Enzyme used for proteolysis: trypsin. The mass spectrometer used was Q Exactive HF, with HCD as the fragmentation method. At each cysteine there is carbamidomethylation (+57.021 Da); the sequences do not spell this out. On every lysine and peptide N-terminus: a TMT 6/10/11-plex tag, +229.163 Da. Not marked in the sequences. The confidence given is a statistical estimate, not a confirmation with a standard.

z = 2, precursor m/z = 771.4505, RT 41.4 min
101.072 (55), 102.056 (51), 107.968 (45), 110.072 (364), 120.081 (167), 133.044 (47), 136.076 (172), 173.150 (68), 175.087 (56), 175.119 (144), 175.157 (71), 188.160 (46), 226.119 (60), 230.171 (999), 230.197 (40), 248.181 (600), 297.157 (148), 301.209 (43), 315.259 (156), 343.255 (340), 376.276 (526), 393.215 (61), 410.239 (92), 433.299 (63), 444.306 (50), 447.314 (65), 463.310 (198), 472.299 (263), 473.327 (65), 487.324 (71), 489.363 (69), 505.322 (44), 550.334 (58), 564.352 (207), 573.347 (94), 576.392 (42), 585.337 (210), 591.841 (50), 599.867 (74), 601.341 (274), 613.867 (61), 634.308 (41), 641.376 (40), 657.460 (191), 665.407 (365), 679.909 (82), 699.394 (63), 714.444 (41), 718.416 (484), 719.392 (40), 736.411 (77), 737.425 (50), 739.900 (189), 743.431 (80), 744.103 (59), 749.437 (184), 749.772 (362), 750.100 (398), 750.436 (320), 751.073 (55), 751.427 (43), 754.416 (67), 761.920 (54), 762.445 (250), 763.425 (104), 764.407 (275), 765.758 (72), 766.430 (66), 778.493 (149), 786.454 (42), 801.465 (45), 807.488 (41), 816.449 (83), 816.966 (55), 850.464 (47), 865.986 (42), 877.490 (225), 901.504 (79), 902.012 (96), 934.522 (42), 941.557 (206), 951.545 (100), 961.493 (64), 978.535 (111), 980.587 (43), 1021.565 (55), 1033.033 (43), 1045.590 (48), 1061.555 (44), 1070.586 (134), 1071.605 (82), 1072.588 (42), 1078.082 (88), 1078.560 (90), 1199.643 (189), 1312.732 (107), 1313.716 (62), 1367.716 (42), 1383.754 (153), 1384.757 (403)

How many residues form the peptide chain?
It contains 9 residues.

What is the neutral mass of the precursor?
A neutral mass of 1540.886 Da follows from (m/z − 1.00728) × 2.

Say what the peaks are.
mz,ion
376.276,y1 +K
463.310,y2 +S
564.352,y3 +T
665.407,y4 +T
778.493,y5 +I
941.557,y6 +Y
1070.586,y7 +E
1199.643,y8 +E
343.255,b1 +L
472.299,b2 +E
601.341,b3 +E
764.407,b4 +Y
877.490,b5 +I
978.535,b6 +T
315.259,a1
444.306,a2
573.347,a3
736.411,a4
762.445,precursor-H2O²⁺
102.056,imm(E)
136.076,imm(Y)
230.171,cleaved tag

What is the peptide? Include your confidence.
LEEYITTSK 0.99

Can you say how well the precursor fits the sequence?
Referenced to the computed m/z of 771.4450, the error is +7.1 ppm.

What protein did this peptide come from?
Structural maintenance of chromosomes protein 1A (Smc1a, Q9Z1M9), residues 438 to 446 (other genes whose proteins hold it: 1).

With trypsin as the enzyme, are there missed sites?
None present.

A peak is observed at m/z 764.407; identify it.
The peak at m/z 764.407 belongs to b4, i.e. the first 4 residues (LEEY), charge 1+.